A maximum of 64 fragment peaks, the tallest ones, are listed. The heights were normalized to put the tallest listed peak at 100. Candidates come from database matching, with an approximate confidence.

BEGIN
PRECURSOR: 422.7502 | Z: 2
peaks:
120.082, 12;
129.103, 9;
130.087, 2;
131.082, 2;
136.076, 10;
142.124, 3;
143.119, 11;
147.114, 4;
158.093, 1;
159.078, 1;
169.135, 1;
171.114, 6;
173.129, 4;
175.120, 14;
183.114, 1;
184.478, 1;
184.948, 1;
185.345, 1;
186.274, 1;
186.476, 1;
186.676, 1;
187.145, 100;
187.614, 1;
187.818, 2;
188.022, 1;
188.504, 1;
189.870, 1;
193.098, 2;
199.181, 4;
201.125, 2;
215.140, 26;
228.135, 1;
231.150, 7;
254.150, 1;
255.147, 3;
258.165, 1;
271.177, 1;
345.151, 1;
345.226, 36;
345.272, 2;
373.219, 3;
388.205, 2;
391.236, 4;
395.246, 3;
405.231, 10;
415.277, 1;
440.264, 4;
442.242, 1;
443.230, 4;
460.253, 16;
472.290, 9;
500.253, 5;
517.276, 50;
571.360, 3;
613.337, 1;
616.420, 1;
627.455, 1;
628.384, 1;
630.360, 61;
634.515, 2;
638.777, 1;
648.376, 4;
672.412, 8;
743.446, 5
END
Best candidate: TLIGN[Deamidated]GLR, high
Mods: deamidation on N5 | Error: +5.2 ppm | Share of listed intensity explained: 70% | Bond coverage: 6 of 7 | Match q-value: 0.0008 | Order not shown by the fragments: G6-L7
Peaks accounted for: 187.145 a(2) | 630.360 y(6) | 517.276 y(5) | 345.226 y(3) | 215.140 b(2) | 460.253 y(4) | 175.120 y(1) | 143.119 internal-IG-CO | 171.114 internal-IG | 743.446 y(7) | 500.253 y(5)-NH3 | 443.230 y(4)-NH3 | 271.177 y(2)-NH3 | 158.093 y(1)-NH3 | 613.337 y(6)-NH3 | 442.242 y(4)-H2O

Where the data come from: Species sampled: Arabidopsis thaliana. Conditions of this sample: strain: Col-0; genotype: wild type; material: seedlings (cotyledons); treatment: lincomycin; time: 6 days after sowing; extract: soluble protein fraction. Cleaved with trypsin. Run on Q Exactive.